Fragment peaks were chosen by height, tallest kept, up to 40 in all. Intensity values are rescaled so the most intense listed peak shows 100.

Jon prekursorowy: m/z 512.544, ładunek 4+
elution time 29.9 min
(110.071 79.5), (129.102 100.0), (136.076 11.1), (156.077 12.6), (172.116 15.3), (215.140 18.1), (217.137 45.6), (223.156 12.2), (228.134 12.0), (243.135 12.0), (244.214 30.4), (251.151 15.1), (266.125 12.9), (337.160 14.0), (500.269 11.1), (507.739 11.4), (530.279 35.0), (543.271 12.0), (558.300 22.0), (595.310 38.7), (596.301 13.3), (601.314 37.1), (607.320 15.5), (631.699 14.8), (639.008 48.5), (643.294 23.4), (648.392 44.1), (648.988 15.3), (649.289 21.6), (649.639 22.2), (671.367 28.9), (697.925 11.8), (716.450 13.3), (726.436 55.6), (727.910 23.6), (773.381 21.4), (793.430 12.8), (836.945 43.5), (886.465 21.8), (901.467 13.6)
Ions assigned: 110.071 [immonium H], 726.436 [y13²⁺], 648.392 [y11²⁺], 337.160 [b3], 716.450 [y6], 596.301 [b5], 266.125 [b2], 697.925 [y12²⁺]
Rank 1: HQAMKGVGTRHKALIRIM [0.90]
Modifications: none
Molecular formula: C88H155N31O21S2
Calculated mass: 2046.1455 Da
Matched intensity: 24%
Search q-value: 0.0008
From protein: Annexin A1 (ANXA1, P04083)
Protein positions: 283-300
Species: Homo sapiens
Neutral mass: 2046.147 Da

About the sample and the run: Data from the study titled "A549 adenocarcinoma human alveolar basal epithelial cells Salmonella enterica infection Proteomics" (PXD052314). The study covers Escherichia coli and Homo sapiens. Recorded for this sample: strain: A549; material: cells. Protease digestion: not performed. Fragmentation: HCD; instrument: Orbitrap Exploris 480.